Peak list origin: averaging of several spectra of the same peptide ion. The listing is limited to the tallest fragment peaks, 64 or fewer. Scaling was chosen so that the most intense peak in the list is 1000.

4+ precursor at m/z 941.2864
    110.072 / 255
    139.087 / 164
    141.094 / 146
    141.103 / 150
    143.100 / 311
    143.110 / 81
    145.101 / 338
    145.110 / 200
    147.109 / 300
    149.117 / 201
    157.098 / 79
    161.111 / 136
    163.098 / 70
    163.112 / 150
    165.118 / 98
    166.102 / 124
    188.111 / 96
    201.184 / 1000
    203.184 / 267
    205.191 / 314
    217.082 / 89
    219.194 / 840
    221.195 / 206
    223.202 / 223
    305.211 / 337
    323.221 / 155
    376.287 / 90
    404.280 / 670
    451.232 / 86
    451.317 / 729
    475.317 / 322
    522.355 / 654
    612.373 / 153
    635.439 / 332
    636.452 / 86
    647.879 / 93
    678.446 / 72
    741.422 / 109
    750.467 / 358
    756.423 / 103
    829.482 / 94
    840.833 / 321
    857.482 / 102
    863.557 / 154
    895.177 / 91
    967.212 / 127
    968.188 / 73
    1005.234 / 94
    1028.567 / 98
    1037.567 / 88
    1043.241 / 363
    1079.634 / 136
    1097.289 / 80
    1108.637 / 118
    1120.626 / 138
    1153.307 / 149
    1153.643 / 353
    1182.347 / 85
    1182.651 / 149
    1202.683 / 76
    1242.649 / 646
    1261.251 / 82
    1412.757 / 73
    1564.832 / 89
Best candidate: (+304.21)-VAHEC(+57.02)ILDIRPLK(+304.21)EETGISELDIAK(+304.21) - 0.99
PTMs: an iTRAQ 8-plex tag on the N-terminus, carbamidomethylation on C5, an iTRAQ 8-plex tag on K13 and an iTRAQ 8-plex tag on K25
Matched intensity: 45%
Backbone bonds with an ion: 14 of 24
From protein: Glycine dehydrogenase (decarboxylating) (gcvP, P33195)
Organism: Escherichia coli
Residues whose order the peaks leave open: I6-D8, I9-R10, P11-G17, S19-E20
Fragment assignments: 451.317: y1, 522.355: y2, 635.439: y3, 750.467: y4, 863.557: y5, 1079.634: y7, 840.833: y17^3, 404.280: b1, 475.317: b2, 612.373: b3, 741.422: b4, 451.232: b5^2, 1242.649: b8, 756.423: b10^2, 857.482: b17^3, 895.177: b18^3, 967.212: b20^3, 1043.241: b22^3, 376.287: a1, 217.082: int SE, 110.072: immonium H, 305.211: tag ion, 636.452: y3 M+1

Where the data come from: Origin (species): Escherichia coli. The fragments were produced by HCD.